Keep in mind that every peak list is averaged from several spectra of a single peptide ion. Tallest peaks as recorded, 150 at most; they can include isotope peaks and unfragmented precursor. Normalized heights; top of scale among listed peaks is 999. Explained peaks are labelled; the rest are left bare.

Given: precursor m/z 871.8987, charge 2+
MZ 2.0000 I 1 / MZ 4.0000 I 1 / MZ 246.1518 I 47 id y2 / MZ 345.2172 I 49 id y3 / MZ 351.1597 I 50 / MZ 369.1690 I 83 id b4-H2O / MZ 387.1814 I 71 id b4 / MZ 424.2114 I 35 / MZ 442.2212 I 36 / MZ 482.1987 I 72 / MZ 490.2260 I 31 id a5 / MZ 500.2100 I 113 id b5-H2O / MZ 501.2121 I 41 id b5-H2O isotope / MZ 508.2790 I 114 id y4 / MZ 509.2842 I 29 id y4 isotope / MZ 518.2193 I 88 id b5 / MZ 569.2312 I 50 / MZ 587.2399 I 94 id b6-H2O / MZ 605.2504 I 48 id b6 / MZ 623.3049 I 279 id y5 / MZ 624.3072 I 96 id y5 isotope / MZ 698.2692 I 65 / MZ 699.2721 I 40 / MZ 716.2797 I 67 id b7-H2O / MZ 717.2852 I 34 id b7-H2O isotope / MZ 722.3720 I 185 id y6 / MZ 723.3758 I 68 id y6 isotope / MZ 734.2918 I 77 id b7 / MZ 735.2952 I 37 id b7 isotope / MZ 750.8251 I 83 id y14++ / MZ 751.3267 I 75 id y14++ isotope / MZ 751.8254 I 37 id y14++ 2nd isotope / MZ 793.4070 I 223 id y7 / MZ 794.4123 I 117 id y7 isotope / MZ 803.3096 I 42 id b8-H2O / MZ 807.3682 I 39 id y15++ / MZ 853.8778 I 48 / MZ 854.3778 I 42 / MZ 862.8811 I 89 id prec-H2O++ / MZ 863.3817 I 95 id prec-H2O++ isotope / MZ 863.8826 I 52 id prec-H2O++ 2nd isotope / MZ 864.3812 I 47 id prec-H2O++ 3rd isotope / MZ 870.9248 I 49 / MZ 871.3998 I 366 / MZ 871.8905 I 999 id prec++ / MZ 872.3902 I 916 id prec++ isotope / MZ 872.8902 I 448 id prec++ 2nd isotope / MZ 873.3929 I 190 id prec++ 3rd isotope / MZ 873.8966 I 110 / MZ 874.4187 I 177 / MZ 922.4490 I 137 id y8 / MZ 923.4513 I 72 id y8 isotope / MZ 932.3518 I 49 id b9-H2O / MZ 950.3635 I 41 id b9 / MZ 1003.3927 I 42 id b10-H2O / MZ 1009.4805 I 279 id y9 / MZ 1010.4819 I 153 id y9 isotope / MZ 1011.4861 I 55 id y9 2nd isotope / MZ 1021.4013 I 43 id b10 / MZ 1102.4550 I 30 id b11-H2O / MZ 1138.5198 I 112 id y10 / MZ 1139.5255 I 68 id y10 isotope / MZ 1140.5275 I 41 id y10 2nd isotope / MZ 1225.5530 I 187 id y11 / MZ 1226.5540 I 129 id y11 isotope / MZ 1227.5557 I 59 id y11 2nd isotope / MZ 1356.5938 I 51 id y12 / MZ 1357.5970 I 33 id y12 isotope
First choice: ELGSMSESEAVDYVAR, probability 99%
Modifications: none
Monoisotopic mass: 1741.7829 Da
Matched intensity: 85%

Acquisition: The sample was obtained from Zea mays. The technique used to fragment the peptides was CID.